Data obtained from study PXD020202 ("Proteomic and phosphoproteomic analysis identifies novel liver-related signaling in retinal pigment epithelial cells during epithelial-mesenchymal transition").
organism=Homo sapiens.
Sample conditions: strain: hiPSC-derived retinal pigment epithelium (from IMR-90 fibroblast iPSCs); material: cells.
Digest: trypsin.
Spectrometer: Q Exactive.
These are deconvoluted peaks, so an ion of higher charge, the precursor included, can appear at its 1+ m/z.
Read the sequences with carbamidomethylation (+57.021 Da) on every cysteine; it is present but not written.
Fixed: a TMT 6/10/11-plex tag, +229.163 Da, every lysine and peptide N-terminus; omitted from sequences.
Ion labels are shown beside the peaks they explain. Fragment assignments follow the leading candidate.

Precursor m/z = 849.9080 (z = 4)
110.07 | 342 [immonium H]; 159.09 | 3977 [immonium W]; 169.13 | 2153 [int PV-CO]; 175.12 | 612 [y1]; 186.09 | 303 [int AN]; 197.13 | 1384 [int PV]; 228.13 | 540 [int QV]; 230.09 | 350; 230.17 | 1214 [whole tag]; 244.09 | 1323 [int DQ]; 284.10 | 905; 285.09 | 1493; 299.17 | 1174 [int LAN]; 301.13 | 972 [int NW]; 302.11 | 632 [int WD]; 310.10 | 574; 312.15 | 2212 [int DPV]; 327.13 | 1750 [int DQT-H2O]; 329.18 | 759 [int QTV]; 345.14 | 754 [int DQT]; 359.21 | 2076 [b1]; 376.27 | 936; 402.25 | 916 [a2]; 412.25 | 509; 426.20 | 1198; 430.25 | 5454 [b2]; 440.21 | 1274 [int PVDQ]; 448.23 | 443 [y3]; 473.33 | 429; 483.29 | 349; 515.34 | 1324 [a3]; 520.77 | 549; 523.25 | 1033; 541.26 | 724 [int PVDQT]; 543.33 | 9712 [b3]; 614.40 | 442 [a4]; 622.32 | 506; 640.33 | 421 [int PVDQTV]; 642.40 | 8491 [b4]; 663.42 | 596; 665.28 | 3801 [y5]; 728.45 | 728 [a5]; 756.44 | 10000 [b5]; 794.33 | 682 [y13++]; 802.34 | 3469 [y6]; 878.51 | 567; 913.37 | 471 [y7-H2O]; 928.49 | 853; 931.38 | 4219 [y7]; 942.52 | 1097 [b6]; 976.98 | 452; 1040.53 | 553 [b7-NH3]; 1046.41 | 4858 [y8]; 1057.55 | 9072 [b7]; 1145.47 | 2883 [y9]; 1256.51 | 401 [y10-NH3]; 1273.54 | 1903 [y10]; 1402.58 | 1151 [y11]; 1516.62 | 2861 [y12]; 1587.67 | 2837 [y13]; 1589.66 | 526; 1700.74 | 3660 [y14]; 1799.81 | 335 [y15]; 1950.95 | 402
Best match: EALVNWDPVDQTVLANEQVDEHGCSWR
Posterior probability: 0.99
Chemical formula: C144[13C]4H223N40[15N]O49S; Calculated monoisotopic mass: 3395.6044 Da; Matched intensity: 90%; Backbone bonds with an ion: 20 of 26; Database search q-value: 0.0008; Protein match: Leucine--tRNA ligase, mitochondrial (LARS2, Q15031); Observed mass: 3395.603 Da